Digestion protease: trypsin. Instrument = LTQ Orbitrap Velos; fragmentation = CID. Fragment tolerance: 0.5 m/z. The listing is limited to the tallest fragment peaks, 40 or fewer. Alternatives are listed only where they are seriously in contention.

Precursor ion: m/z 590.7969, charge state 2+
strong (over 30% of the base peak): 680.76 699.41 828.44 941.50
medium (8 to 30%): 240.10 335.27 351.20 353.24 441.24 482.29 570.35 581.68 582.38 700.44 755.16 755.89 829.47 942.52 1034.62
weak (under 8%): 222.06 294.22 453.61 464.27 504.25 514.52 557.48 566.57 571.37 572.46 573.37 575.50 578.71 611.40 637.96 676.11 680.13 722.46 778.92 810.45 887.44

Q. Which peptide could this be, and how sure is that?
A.
  [Gln->pyro-Glu]-QKLEEEFFK (prob. 0.99)

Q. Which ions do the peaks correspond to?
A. y2 +FK at 294.22, y3 +F at 441.24, y4 +E at 570.35, y5 +E at 699.41, y6 +E at 828.44, y7 +L at 941.50, b2 +[Gln->pyro-Glu]-QK at 240.10, b3 +L at 353.24, b4 +E at 482.29, b5 +E at 611.40, b7 +EF at 887.44, b8 +F at 1034.62, y6-H2O at 810.45, b2-H2O at 222.06, b3-H2O at 335.27, b4-H2O at 464.27, b6-H2O at 722.46, parent-H2O++ at 581.68, y4 isotope at 571.37, y5 isotope at 700.44, y6 isotope at 829.47, y7 isotope at 942.52

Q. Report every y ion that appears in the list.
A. y2, y3, y4, y5, y6 and y7.

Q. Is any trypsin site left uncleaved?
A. 1, C-terminal to K2.

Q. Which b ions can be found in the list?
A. b2, b3, b4, b5, b7 and b8.